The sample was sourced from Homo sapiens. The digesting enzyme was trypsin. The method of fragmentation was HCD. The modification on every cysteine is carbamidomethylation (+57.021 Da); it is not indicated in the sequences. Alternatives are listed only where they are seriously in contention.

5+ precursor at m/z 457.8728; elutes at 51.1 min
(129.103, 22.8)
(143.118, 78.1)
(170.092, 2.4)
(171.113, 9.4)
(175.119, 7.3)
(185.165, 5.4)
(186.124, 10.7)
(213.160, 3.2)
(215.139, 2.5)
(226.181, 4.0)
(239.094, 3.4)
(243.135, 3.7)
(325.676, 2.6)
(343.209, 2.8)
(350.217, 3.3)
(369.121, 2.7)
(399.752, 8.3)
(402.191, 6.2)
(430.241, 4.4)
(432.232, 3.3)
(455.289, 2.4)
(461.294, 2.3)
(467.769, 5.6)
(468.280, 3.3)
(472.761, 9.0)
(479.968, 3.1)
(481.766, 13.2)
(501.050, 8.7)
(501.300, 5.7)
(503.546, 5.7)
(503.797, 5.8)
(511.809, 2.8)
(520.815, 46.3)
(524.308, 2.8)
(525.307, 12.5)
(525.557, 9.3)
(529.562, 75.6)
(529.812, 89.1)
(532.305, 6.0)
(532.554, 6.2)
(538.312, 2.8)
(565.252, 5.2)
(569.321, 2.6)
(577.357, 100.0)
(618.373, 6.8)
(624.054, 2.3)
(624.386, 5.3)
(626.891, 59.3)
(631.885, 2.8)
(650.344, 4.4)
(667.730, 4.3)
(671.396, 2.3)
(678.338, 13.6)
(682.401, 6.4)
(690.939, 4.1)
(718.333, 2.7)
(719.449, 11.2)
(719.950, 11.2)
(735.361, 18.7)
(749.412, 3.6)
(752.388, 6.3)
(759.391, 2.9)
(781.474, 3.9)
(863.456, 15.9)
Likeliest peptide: GINMRYLGKVLELVLRSPAR
Confidence: very strong, 99%
Mods: none
Chemical formula: C102H177N31O26S
Calculated monoisotopic mass: 2284.3202 Da
Intensity explained: 55%
Backbone bonds with an ion: 14 of 19
Protein match: Clustered mitochondria protein homolog (CLUH, O75153)
Location: 783-802
Neutral mass: 2284.328 Da
Stretches of unproven order: G1-I2, R5-Y6, E12-L13, L15-R16, P18-A19
Assignments:
ion	m/z
a2	143.12
b2	171.11
y1	175.12
int. VL-28	185.17
int. GK	186.12
int. VL	213.16
int. LE-28	215.14
int. LE	243.14
y3	343.21
y6^2	350.22
y7^2	399.75
int. NMR	402.19
y4	430.24
int. VLEL	455.29
y13^3	479.97
y9-18^2	511.81
y9^2	520.82
int. NMRY	565.25
y5-17	569.32
y10^2	577.36
y11-17^2	618.37
y16^3	624.05
y11^2	626.89
y17^3	667.73
y6-17	682.40
y12^2	690.94
b6-17	718.33
y13^2	719.45
y13^2+i	719.95
b6	735.36
y7-17	781.47